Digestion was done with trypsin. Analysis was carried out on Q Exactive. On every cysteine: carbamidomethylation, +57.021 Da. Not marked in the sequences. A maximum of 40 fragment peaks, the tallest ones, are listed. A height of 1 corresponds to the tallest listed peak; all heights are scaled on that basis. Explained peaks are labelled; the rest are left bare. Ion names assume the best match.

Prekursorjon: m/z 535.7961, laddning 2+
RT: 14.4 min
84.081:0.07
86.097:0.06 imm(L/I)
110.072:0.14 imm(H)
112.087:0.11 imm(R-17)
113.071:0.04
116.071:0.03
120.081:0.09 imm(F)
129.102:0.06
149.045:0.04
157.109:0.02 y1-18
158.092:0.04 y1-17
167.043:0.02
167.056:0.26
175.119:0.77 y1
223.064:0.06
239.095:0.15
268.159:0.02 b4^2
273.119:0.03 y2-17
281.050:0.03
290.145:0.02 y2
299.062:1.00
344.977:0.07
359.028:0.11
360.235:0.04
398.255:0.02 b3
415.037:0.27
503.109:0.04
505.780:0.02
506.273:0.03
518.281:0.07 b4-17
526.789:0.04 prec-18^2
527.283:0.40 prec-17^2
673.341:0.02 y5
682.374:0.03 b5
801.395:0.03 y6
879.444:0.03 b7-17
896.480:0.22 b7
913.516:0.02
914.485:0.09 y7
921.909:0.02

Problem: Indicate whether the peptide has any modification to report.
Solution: No.

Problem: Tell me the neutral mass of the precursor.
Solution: It is 1069.578 Da, since (m/z − 1.00728) × 2 gives that value.

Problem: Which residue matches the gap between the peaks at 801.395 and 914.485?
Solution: Gap of 113.090 observed, consistent with residue mass 113.084 for leucine or isoleucine (L/I).

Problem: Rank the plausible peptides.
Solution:
* RLQHFVDR (secure, 99%)